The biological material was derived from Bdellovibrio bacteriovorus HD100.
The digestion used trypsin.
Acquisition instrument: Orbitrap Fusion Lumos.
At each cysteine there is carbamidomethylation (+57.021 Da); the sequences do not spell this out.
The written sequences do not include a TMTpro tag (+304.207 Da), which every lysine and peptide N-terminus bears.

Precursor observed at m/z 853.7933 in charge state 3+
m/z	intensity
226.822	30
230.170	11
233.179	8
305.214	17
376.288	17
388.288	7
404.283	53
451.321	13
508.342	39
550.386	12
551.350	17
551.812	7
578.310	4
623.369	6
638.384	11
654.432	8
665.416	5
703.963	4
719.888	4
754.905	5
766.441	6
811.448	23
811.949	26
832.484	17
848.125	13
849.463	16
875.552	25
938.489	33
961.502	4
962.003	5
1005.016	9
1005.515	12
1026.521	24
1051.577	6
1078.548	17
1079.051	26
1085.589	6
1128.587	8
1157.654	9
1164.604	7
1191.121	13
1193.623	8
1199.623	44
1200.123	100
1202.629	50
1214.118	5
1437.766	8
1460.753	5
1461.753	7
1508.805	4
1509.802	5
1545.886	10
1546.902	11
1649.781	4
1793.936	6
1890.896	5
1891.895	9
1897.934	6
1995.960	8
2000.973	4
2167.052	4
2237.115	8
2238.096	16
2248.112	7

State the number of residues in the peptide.
It contains 18 residues.

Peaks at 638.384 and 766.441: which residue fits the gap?
Peak-to-peak difference 128.057; matches glutamine (Q), residue mass 128.059.

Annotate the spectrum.
451.321 → y1
508.342 → y2
623.369 → y3
849.463 → y5
551.812 → y7 2+
1437.766 → y10
1508.805 → y11
754.905 → y11 2+
811.448 → y12 2+
1793.936 → y14
961.502 → y15 2+
1005.016 → y16 2+
1078.548 → y17 2+
404.283 → b1
551.350 → b2
638.384 → b3
766.441 → b4
938.489 → b6
1051.577 → b7
1026.521 → b16 2+
1085.589 → y7-NH3
376.288 → a1
848.125 → parent-NH3 3+
305.214 → intact tag
811.949 → y12 2+ isotope
962.003 → y15 2+ isotope
1005.515 → y16 2+ isotope
1079.051 → y17 2+ isotope
1509.802 → y11 isotope

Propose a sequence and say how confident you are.
VFSQGDIASFTPRPEDGK (confidence 0.99)

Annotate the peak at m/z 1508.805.
The signal at m/z 1508.805 corresponds to y11, namely the last 11 residues (ASFTPRPEDGK), charge 1+.

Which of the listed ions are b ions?
b1, b2, b3, b4, b6, b7 and b16.

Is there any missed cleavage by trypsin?
Zero missed sites.

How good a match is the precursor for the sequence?
A theoretical m/z of 853.7948 puts the error at -1.8 ppm.